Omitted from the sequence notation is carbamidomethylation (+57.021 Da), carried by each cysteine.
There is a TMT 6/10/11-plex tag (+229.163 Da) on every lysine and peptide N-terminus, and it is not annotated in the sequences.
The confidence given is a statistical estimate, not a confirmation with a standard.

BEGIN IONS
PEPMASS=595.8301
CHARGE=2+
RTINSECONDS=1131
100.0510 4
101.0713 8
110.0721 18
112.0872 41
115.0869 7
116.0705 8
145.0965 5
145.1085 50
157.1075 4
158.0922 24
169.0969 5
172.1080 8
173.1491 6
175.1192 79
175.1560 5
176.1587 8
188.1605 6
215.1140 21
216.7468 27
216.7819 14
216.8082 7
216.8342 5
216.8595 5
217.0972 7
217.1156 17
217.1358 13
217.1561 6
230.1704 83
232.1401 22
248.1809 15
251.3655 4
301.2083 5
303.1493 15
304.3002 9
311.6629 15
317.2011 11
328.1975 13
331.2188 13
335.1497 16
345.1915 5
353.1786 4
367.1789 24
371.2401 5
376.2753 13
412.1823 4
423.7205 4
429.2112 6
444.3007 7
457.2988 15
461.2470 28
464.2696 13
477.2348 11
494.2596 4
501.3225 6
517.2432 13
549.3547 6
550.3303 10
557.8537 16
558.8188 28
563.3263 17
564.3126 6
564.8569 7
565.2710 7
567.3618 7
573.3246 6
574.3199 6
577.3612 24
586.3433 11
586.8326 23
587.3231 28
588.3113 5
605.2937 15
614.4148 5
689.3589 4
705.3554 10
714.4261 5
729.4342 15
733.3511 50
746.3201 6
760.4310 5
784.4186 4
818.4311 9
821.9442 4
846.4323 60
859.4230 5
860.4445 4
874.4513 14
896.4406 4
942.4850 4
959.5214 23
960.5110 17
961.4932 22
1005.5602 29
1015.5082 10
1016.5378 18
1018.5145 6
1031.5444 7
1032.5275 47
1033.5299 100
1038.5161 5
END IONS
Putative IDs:
1. SCQQLIGR - moderate, 75%
2. SCQQLLGR - very weak, 25%
I/L variants: identical fragment masses.
Precursor neutral mass: 1189.646 Da
Fragment annotation under the best match: 175.1192 y1; 232.1401 y2; 714.4261 y6; 874.4513 y7; 317.2011 b1; 477.2348 b2; 605.2937 b3; 733.3511 b4; 846.4323 b5; 959.5214 b6; 1016.5378 b7; 157.1075 y1-H2O; 158.0922 y1-NH3; 215.1140 y2-NH3; 328.1975 y3-NH3; 429.2112 y7-NH3^2; 942.4850 b6-NH3; 705.3554 a4; 586.8326 precursor-H2O^2; 587.3231 precursor-NH3^2; 101.0713 immonium Q; 112.0872 immonium R-NH3; 230.1704 cleaved tag

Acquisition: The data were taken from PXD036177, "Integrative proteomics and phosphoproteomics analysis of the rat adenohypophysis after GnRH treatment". Sample source (organism): Rattus norvegicus. Conditions of this sample: material: adenohypophysis; multiplexed conditions: negative control and GnRH (gonadorelin) treated. Peptides were produced with trypsin as the protease. The fragmentation method was HCD, and the measurements were made on Q Exactive HF.